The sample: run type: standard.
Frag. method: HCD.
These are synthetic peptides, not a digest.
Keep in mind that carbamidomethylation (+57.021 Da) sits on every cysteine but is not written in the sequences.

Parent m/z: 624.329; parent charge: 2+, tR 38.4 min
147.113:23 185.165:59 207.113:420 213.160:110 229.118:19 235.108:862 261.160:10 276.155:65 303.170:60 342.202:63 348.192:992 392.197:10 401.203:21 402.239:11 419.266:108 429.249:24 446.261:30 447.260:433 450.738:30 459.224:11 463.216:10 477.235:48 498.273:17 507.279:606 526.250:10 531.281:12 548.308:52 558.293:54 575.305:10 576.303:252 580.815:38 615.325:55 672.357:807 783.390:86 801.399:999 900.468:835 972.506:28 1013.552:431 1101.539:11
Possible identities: {"SFLVEPEGIEK": 0.99}
Modifications: none
Chemical formula: C57H90N12O19
Calculated mass: 1246.6445 Da
Explained intensity: 98%
Bonds covered: 9 of 10
Measured neutral mass: 1246.643 Da
Matched peaks:
801.399,y7
348.192,b3
235.108,b2
900.468,y8
672.357,y6
507.279,y9++
447.260,b4
1013.552,y9
207.113,a2
576.303,b5
213.160,int. LV
419.266,a4
783.390,y7-H2O
276.155,y2
342.202,int. LVE
185.165,int. LV-CO
615.325,precursor-H2O++
558.293,b5-H2O
548.308,a5
580.815,y10++
450.738,y8++
446.261,y4
972.506,b9
429.249,b4-H2O
147.113,y1
401.203,y7++
229.118,int. VE
498.273,y9-H2O++
1101.539,b10
392.197,y7-H2O++
575.305,y5
261.160,int. FL
526.250,int. PEGIE